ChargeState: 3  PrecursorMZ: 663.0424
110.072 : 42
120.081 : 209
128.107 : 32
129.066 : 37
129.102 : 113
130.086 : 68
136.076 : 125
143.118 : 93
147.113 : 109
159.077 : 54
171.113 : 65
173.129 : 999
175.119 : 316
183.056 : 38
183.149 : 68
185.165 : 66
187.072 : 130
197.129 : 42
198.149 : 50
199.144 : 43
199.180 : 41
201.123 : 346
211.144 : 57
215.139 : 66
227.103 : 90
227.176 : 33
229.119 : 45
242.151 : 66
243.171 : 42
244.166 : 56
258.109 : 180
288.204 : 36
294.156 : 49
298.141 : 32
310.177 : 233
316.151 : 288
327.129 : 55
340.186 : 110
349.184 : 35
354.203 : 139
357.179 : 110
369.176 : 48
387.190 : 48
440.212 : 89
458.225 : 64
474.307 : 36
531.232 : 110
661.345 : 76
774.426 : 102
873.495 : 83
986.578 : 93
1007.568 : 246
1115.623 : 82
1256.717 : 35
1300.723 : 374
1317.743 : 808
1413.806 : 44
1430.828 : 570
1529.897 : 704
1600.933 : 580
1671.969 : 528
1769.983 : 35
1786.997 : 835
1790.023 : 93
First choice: SLDAAVIPGRPFFNTLLR
How sure: firm, 99%
Also possible: nothing close
Molecular formula: C92H147N25O24
Mass error: +0.1 ppm
Intensity explained: 79%
Backbone bonds with an ion: 9 of 17
Assigned peaks:
m/z 175.12: y1
m/z 288.20: y2
m/z 1007.57: y8
m/z 1317.74: y11
m/z 1430.83: y12
m/z 1529.90: y13
m/z 1600.93: y14
m/z 1671.97: y15
m/z 1787.00: y16
m/z 201.12: b2
m/z 316.15: b3
m/z 387.19: b4
m/z 458.23: b5
m/z 1300.72: y11-NH3
m/z 1413.81: y12-NH3
m/z 1769.98: y16-NH3
m/z 298.14: b3-H2O
m/z 369.18: b4-H2O
m/z 440.21: b5-H2O
m/z 173.13: a2
m/z 143.12: int(AV-CO)
m/z 159.08: int(DA-CO)
m/z 171.11: int(AV)
m/z 183.15: int(IP-CO)
m/z 187.07: int(DA)
m/z 197.13: int(TL-H2O)
m/z 199.18: int(LL-CO)
m/z 211.14: int(IP)
m/z 215.14: int(TL)
m/z 227.18: int(LL)
m/z 229.12: int(LD)
m/z 242.15: int(AAV)
m/z 258.11: int(DAA)
m/z 357.18: int(DAAV)
m/z 120.08: Imm-F

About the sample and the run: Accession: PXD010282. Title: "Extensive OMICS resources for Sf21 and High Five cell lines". Organisms in this study: Spodoptera frugiperda and Trichoplusia ni. Experimental condition: strain: Sf21; material: cells; extract: tryptic peptides, high pH reversed-phase prefractionated; method: MaxQuant Andromeda peak list, HCD FTMS. The protease here was trypsin. Fragment peaks have been charge-reduced to 1+ wherever their charge could be determined.